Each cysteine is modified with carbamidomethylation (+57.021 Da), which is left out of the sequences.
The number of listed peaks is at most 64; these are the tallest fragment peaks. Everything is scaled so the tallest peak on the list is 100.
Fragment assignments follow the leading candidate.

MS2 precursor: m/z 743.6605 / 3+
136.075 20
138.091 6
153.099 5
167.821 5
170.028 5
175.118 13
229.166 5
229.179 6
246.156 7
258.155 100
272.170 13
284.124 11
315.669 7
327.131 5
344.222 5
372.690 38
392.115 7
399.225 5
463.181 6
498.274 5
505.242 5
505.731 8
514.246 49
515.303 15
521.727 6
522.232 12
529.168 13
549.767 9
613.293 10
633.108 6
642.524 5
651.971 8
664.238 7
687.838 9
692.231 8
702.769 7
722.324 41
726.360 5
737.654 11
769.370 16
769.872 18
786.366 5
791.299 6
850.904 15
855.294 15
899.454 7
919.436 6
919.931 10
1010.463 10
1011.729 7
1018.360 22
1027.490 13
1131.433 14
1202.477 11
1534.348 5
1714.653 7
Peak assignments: y1 +R (175.118), y2 +P (272.170), y4 +SR (515.303), y4^2+ (258.155), y5^2+ +N[+0.9840] (315.669), y7^2+ +GG (372.690), y10 +PAD (1027.490), y10^2+ (514.246), y11^2+ +A (549.767), y13^2+ +YL (687.838), y14^2+ +Y (769.370), y15^2+ +Y (850.904), y16^2+ +H (919.436), y16^3+ (613.293), b3 +M[+15.9949]ED (392.115), b4 +H (529.168), b5 +Y (692.231), b6 +Y (855.294), b7 +Y (1018.360), b8 +L (1131.433), b9 +A (1202.477), b15 (1714.653), y4-17 (498.274), y7-18 (726.360), y10-17 (1010.463), y10-18^2+ (505.242), y10-17^2+ (505.731), b6-64 (791.299), a5 (664.238), precursor-64^3+ (722.324), precursor-18^3+ (737.654), int(PAD) (284.124), int(YY) (327.131), Y immonium (136.075), y14^2+ M+1 (769.872), y16^2+ M+1 (919.931)
Proposed peptide: M[+15.9949]EDHYYYLAPADGGN[+0.9840]SRPR, probability 98%
Molecular formula: C96H137N27O33S | Error: +0.2 ppm | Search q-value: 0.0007 | Protein's organism: Nitrososphaera viennensis | Measured neutral mass: 2227.960 Da | Residues whose order the peaks leave open: M1-D3, P10-D12, S16-R17

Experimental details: Source organism: Nitrososphaera viennensis EN76. Experimental condition: strain: EN76; material: membrane protein complex (ammonia monooxygenase band); treatment: DSSO cross-linking; medium: freshwater medium with ammonium chloride and pyruvate, continuous culture; extract: DDM membrane extract, BN-PAGE band 7. Enzyme: trypsin. The spectra come from Q Exactive HF, and fragmentation was by HCD.